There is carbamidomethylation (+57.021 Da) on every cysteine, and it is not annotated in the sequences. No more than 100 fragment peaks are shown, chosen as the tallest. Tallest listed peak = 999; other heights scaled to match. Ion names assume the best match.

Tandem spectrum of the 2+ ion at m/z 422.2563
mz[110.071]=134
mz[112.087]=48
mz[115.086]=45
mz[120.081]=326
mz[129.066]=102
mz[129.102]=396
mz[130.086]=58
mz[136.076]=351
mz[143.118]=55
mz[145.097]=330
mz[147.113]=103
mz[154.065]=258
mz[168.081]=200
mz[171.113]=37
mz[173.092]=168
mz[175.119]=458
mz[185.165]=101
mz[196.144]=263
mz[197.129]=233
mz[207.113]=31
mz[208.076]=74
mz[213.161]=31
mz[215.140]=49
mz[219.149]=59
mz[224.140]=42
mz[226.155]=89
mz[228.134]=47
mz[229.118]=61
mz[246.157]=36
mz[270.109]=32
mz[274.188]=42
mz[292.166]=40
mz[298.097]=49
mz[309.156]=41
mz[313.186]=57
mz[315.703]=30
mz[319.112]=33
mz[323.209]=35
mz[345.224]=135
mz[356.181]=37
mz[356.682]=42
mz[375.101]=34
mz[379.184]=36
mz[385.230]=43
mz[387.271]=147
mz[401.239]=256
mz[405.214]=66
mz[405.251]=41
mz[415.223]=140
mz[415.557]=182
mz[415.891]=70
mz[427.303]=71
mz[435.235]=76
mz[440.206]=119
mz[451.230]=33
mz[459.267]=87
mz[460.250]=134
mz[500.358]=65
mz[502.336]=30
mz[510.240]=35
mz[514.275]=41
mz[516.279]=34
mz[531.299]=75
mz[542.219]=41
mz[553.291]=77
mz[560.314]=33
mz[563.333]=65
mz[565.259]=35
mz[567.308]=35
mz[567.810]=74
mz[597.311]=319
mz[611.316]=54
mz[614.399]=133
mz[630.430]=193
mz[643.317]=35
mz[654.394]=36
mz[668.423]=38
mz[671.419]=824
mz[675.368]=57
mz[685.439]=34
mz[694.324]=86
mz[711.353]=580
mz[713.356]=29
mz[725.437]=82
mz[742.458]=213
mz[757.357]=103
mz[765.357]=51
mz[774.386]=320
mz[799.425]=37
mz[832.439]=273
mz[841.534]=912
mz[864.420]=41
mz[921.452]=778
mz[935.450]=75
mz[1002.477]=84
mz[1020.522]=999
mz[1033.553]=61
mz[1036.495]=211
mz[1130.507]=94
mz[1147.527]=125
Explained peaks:
y1 +R 175.12
y2 +V 274.19
y3 +I 387.27
y4 +I 500.36
y5 +N 614.40
y6 +G 671.42
y7 +A 742.46
b2 +TA 173.09
y6-NH3 654.39
y7-NH3 725.44
a2 145.10
Imm-R-NH3 112.09
Proposed sequence: TAGNIIVR
Match probability: 99%
Formula: C36H66N12O11; Calculated mass: 842.4974 Da; Intensity explained: 18%; Backbone bonds with an ion: 7 of 7; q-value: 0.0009; Specificity: one end was not made by the enzyme

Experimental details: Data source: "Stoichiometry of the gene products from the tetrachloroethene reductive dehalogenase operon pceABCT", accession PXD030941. Protease used: trypsin. MS instrument: Orbitrap Exploris 480.